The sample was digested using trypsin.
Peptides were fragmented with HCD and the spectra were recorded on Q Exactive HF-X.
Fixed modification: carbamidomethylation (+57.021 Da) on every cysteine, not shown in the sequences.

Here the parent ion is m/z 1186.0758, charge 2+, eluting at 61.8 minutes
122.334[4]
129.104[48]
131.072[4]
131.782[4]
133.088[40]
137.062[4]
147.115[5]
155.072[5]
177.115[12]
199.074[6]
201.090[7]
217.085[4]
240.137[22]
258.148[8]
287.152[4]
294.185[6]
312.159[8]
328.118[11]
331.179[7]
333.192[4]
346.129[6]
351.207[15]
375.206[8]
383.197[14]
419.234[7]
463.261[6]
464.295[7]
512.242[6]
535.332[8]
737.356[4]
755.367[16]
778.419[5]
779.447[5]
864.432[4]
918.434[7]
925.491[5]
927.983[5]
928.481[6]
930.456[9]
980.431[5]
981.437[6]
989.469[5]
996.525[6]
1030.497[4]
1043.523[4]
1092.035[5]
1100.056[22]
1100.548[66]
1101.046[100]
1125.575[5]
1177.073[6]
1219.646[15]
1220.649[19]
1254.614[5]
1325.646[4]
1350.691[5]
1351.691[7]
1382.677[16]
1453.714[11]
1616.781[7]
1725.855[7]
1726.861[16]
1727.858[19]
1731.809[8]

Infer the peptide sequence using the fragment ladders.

Charge 2+ and m/z 1186.0758 put the neutral mass of the precursor at 2370.137 Da.

y ions, from the C-terminus, starting at water plus a proton (19.018):
y1 147.115: +128.097 = K
y2 294.185: +147.070 = F
y3 351.207: +57.022 = G
y4 464.295: +113.088 = L/I
y5 535.332: +71.037 = A
y7 778.419: +243.087 = a gap, perhaps D + Q, or E + N, or G + W
y8 925.491: +147.072 = F
y9 996.525: +71.034 = A
y10 1125.575: +129.050 = E
y11 1254.614: +129.039 = E
y12 1325.646: +71.032 = A
y13 1382.677: +57.031 = G
y14 1453.714: +71.037 = A
y15 1616.781: +163.067 = Y
y16 1731.809: +115.028 = D
End of the y ladder to MH+: 639.34 = a gap, left open

b ladder (N-terminus first), start = proton (1.007):
b ion 199.074: +198.067 = a gap, left open
b ion 312.159: +113.085 = L/I
b ion 383.197: +71.038 = A
b ion 512.242: +129.045 = E
b ion 755.367: +243.125 = a gap, perhaps D + K, or R + S
b ion 918.434: +163.067 = Y
b ion 989.469: +71.035 = A

Across the two ladders, b 512.242 to the complement of y 1731.809: 128.10 = K

Reading, N- to C-terminus: <198.067>LAEKDYAGAEEAF<243.087>ALGFK (unresolved stretches are given as masses). Any L could be I.

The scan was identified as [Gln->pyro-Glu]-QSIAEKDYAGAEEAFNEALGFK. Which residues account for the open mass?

Gap 198.067 -> [Gln->pyro-Glu]-QS (198.064)
Gap 243.087 -> NE (243.086)
The whole peptide comes to 2370.102 Da, against 2370.137 measured.

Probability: 0.99
Ions assigned:
m/z 129.104: y1-H2O
m/z 147.115: y1
m/z 199.074: b2
m/z 294.185: y2
m/z 312.159: b3
m/z 351.207: y3
m/z 383.197: b4
m/z 464.295: y4
m/z 512.242: b5
m/z 535.332: y5
m/z 737.356: b7-H2O
m/z 755.367: b7
m/z 778.419: y7
m/z 918.434: b8
m/z 925.491: y8
m/z 930.456: y17++
m/z 989.469: b9
m/z 996.525: y9
m/z 1030.497: y19++
m/z 1125.575: y10
m/z 1177.073: precursor-H2O++
m/z 1254.614: y11
m/z 1325.646: y12
m/z 1382.677: y13
m/z 1453.714: y14
m/z 1616.781: y15
m/z 1731.809: y16